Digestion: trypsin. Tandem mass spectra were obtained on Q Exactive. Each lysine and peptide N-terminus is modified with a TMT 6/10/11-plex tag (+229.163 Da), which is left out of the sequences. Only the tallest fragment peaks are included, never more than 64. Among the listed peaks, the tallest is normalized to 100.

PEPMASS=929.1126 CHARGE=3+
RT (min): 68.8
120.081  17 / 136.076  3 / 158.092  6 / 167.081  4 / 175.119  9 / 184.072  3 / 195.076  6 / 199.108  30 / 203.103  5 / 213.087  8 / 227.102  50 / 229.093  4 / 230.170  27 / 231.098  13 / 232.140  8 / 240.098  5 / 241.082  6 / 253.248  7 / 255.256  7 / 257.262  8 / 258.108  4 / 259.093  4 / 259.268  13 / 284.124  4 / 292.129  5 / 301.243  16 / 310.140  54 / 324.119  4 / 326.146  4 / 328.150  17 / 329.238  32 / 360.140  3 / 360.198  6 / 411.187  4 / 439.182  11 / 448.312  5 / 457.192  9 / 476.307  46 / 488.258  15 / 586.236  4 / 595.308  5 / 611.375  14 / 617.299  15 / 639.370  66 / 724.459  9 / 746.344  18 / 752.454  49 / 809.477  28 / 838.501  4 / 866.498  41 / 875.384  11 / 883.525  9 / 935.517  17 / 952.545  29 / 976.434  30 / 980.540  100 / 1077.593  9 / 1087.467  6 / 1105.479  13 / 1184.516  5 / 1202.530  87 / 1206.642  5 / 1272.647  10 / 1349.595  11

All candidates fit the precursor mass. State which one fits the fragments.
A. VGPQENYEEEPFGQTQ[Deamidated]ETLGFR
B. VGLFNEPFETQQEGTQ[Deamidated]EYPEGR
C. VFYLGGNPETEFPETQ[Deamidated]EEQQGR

VFYLGGNPETEFPETQ[Deamidated]EEQQGR, option C.

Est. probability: 0.99
Explained peaks: 120.08 -> F immonium, 136.08 -> Y immonium, 158.09 -> y1-NH3, 175.12 -> y1, 199.11 -> internal PE-CO, 203.10 -> internal ET-CO, 213.09 -> internal ET-H2O, 227.10 -> internal PE, 229.09 -> internal GGN, 230.17 -> tag ion, 231.10 -> internal ET, 232.14 -> y2, 240.10 -> internal EQ-H2O, 241.08 -> internal Q[Deamidated]E-H2O, 258.11 -> internal EQ, 259.09 -> internal Q[Deamidated]E, 301.24 -> a1, 310.14 -> internal PET-H2O, 326.15 -> internal GGNP, 328.15 -> internal PET, 329.24 -> b1, 360.14 -> internal ETE, 360.20 -> y3, 448.31 -> a2, 457.19 -> internal PETE, 476.31 -> b2, 488.26 -> y4, 586.24 -> internal PETQ[Deamidated]E, 611.38 -> a3, 617.30 -> y5, 639.37 -> b3, 724.46 -> a4, 746.34 -> y6, 752.45 -> b4, 809.48 -> b5, 838.50 -> a6, 866.50 -> b6, 875.38 -> y7, 952.55 -> a7, 976.43 -> y8, 980.54 -> b7, 1077.59 -> b8, 1087.47 -> y9-H2O, 1105.48 -> y9, 1184.52 -> y10-H2O, 1202.53 -> y10, 1206.64 -> b9, 1349.60 -> y11